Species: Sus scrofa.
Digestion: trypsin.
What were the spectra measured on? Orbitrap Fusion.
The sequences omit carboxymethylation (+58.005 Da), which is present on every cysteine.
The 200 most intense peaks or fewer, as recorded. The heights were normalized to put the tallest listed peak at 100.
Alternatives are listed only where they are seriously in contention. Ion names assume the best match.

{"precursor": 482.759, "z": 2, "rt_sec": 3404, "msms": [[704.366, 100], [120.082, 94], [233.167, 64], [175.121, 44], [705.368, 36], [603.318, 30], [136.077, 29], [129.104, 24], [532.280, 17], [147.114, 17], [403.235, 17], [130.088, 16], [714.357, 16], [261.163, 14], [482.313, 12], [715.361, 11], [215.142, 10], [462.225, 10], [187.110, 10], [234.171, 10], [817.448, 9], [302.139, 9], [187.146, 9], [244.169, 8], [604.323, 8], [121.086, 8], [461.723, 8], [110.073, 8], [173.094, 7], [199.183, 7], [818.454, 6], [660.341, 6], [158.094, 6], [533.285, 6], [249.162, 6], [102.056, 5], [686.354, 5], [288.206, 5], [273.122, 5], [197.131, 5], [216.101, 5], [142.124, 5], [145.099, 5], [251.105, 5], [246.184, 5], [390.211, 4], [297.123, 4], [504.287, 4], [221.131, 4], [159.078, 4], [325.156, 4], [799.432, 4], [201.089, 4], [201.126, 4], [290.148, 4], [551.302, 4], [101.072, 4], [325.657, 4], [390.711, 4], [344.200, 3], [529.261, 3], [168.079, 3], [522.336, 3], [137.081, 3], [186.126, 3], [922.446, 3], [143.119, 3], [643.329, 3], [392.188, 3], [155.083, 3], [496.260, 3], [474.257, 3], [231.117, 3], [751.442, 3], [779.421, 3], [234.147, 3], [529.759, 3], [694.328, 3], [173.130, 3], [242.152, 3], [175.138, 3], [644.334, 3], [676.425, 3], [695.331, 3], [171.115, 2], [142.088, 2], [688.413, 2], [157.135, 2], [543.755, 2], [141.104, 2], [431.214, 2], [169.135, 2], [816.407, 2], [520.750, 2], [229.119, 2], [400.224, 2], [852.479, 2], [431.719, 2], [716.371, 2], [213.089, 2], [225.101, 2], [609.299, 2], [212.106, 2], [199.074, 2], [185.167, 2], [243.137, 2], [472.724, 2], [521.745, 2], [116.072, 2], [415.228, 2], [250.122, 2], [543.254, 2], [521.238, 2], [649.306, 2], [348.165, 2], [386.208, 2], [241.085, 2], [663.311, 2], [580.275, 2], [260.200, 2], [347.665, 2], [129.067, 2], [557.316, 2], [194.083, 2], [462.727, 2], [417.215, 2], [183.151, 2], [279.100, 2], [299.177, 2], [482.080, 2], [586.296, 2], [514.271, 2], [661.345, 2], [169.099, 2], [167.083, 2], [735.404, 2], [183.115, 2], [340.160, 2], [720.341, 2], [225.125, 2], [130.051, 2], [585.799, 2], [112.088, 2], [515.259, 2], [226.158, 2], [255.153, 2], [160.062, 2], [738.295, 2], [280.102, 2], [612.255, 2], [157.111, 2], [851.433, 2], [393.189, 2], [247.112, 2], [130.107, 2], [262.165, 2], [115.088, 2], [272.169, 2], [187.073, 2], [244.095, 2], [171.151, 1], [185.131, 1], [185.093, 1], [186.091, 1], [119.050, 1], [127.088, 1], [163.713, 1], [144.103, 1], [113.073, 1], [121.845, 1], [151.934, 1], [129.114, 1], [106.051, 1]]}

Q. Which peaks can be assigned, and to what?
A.
| m/z | ion |
|---|---|
| 175.121 | y1 |
| 290.148 | y2 |
| 403.235 | y3 |
| 532.280 | y4 |
| 603.318 | y5 |
| 704.366 | y6 |
| 817.448 | y7 |
| 261.163 | b2 |
| 157.111 | y1-18 |
| 158.094 | y1-17 |
| 273.122 | y2-17 |
| 386.208 | y3-17 |
| 514.271 | y4-18 |
| 586.296 | y5-17 |
| 686.354 | y6-18 |
| 400.224 | y7-18^2+ |
| 344.200 | b3-18 |
| 233.167 | a2 |
| 145.099 | internal-TA-28 |
| 155.083 | internal-TA-18 |
| 173.094 | internal-TA |
| 187.146 | internal-LT-28 |
| 197.131 | internal-LT-18 |
| 201.089 | internal-AE |
| 201.126 | internal-ID-28 |
| 215.142 | internal-LT |
| 225.125 | internal-EI-18 |
| 229.119 | internal-ID |
| 243.137 | internal-EI |
| 302.139 | internal-TAE |
| 102.056 | Imm-E |
| 112.088 | Imm-R-17 |
| 120.082 | Imm-F |
| 129.114 | Imm-R |
| 121.086 | Imm-F 13C |
| 234.171 | a2 13C |
| 262.165 | b2 13C |
| 533.285 | y4 13C |
| 604.323 | y5 13C |
| 705.368 | y6 13C |
| 818.454 | y7 13C |

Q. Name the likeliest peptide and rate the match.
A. FLTAEIDR [99%]

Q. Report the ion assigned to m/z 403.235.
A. m/z 403.235, ion y3, the last 3 residues (IDR), charge 1+.

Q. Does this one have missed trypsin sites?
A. Count: 0.

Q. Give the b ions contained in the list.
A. b2.